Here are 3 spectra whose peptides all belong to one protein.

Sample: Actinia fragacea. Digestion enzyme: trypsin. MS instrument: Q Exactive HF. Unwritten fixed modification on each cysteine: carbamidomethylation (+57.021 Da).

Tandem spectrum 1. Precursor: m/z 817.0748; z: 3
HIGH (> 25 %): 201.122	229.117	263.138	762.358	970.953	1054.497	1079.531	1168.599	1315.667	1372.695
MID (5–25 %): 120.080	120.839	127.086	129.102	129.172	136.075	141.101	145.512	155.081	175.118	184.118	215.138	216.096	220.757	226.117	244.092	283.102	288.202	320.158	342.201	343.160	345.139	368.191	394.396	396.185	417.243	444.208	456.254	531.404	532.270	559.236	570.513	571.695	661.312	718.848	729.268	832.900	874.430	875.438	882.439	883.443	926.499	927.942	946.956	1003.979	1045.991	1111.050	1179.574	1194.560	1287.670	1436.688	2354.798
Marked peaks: y1+ +R 175.12, y2+ +I 288.20, y3+ +E 417.24, y4+ +D 532.27, y5+ +E 661.31, y6+ +T 762.36, y7+ +L 875.44, y9+ +GF 1079.53, y10+ +D 1194.56, y12+ +NK 1436.69, y12++ 718.85, y14++ +DL 832.90, y15++ +V 882.44, y16++ +E 946.96, y17++ +N 1003.98, y18++ +T 1054.50, y19++ +I 1111.05, b2+ +DI 229.12, b3+ +I 342.20, y18-NH3++ 1045.99, a2+ 201.12, int. IT 215.14, int. TN 216.10, int. NE 244.09, int. NEV 343.16, int. TNE 345.14, int. TNEV 444.21, F immonium 120.08
Likeliest peptide: DIITNEVDLNKDGFLTEDEIR, probability 0.99

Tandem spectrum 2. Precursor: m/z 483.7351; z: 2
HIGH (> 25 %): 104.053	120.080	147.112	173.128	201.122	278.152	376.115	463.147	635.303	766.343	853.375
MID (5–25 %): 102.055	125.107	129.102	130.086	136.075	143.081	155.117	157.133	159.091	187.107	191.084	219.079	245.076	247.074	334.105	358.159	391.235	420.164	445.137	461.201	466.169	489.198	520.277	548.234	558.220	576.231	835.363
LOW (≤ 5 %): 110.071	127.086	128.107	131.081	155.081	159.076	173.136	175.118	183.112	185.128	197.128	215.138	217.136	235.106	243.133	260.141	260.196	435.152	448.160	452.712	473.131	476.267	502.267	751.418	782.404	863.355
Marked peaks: y1+ +K 147.11, y2+ +M 278.15, y3+ +I 391.24, y4+ +E 520.28, y5+ +D 635.30, y6+ +M 766.34, y7+ +S 853.38, b2+ +LS 201.12, b5+ +MDE 576.23, y1-H2O+ 129.10, y1-NH3+ 130.09, y2-H2O+ 260.14, y4-H2O+ 502.27, y7-H2O+ 835.36, b2-H2O+ 183.11, b5-H2O+ 558.22, a2+ 173.13, a5+ 548.23, int. SM-CO 191.08, int. EI-CO 215.14, int. SM 219.08, int. EI 243.13, int. DE 245.08, int. MD 247.07, int. SMD 334.11, int. DEI 358.16, int. MDE 376.12, int. SMDE 463.15, int. MDEI 489.20, E immonium 102.06, M immonium 104.05
Likeliest peptide: LSMDEIMK, probability 0.99

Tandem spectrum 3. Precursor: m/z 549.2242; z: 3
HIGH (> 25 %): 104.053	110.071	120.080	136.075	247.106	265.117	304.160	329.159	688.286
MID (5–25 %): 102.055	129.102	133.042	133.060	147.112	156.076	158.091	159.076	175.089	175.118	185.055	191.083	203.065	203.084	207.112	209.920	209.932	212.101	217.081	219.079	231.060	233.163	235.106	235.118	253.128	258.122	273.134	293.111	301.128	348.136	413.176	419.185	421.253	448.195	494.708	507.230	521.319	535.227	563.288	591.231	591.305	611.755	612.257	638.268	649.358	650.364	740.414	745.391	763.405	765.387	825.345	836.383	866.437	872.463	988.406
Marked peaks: y1+ +R 175.12, y2+ +E 304.16, y3+ +D 419.19, y5+ +GD 591.23, y6+ +P 688.29, y7+ +H 825.35, y7++ 413.18, y8+ +Y 988.41, y8++ 494.71, y10++ +SF 611.76, b2+ +EY 293.11, y1-NH3+ 158.09, a1+ 102.06, a2+ 265.12, int. MS-CO 191.08, int. DD-CO 203.07, int. SF-CO 207.11, int. MS 219.08, int. DD 231.06, int. SF 235.11, int. HP 235.12, int. YH-CO 273.13, int. YH 301.13, int. FYH 448.20, int. SFYH 535.23, M immonium 104.05, H immonium 110.07, F immonium 120.08, Y immonium 136.08, y10++ isotope 612.26
Likeliest peptide: EYMSFYHPGDDER, probability 0.99

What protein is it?
Reticulocalbin-2-like (LOC116288785, A0A6P8HFX3, Actinia tenebrosa).

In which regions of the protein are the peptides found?
DIITNEVDLNKDGFLTEDEIR (148-168), EYMSFYHPGDDER (240-252), LSMDEIMK (344-351).

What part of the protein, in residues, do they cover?
The protein has 370 residues and they cover 42 of them (11%).